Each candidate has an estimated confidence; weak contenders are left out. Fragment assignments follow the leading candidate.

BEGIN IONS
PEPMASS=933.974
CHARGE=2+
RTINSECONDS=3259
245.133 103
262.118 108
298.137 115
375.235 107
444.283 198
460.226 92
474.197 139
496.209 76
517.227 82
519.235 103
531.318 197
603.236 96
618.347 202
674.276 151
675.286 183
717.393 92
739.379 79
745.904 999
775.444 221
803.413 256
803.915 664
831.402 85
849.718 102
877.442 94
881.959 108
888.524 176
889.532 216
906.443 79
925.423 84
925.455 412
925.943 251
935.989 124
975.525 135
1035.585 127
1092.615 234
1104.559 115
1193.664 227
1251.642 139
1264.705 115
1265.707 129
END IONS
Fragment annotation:
mz,ion
745.904,y13(2+)
925.455,precursor-NH3(2+)
803.413,y14(2+)
1092.615,y9
1193.664,y10
775.444,y6
888.524,y7
674.276,b6
474.197,b4
1265.707,y11+i
1035.585,y8
1264.705,y11
298.137,int(PEA)
262.118,b2
375.235,y3
603.236,b5
Best hit: NFDPEATGFINTK[Carbamidomethyl]SLR [moderate]
Precursor neutral mass: 1865.933 Da

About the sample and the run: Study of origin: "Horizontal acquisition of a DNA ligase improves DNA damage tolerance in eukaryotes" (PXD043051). Sample species: Adineta vaga. Sample conditions: material: whole animal soluble protein extract. Cleavage enzyme: trypsin. Recorded on timsTOF Pro.